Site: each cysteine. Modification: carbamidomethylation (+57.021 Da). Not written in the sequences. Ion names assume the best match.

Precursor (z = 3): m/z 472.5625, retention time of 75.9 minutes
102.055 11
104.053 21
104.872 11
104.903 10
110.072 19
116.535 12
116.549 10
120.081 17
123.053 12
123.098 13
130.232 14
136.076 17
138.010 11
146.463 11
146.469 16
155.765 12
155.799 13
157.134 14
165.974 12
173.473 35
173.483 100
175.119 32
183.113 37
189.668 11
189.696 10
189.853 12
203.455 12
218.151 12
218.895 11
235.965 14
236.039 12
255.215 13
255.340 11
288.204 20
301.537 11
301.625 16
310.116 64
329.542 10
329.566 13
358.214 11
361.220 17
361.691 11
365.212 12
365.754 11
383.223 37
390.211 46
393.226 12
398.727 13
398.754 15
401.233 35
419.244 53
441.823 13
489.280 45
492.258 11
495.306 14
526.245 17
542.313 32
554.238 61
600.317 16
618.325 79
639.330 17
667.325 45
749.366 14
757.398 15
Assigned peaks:
175.12 → y1 +R
390.21 → y3 +NT
489.28 → y4 +V
618.33 → y5 +E
749.37 → y6 +M
310.12 → b3 +DGH
554.24 → b5 +PF
667.33 → b6 +L
600.32 → y5-H2O
526.25 → a5
639.33 → a6
358.21 → PFL internal
102.06 → E immonium
104.05 → M immonium
110.07 → H immonium
120.08 → F immonium
Plausible peptides:
1. DGHPFLMEVNTR (confidence 0.99)
PTMs: none
Molecular formula: C61H94N18O19S
Calculated monoisotopic mass: 1414.6663 Da
Bonds covered: 7 of 11
From protein: biotin carboxylase (DVU_2226, Q729X1)
Location: 306-317
Species: Nitratidesulfovibrio vulgaris
Observed mass: 1414.666 Da
Stretches of unproven order: D1-H3, P4-F5, N10-T11

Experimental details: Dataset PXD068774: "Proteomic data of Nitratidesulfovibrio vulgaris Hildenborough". Material from Nitratidesulfovibrio vulgaris str. Hildenborough was analysed. Sample details: strain: Hildenborough DSM 644; material: whole cell pellet; treatment: no sulfamethoxazole; dose: 0 µM; medium: hydrogen, acetate, sulfate; time: day 31, late stationary phase; extract: tryptic digest of crude extract. Digested with trypsin. The instrument in this experiment was Orbitrap Fusion; ions were fragmented by HCD.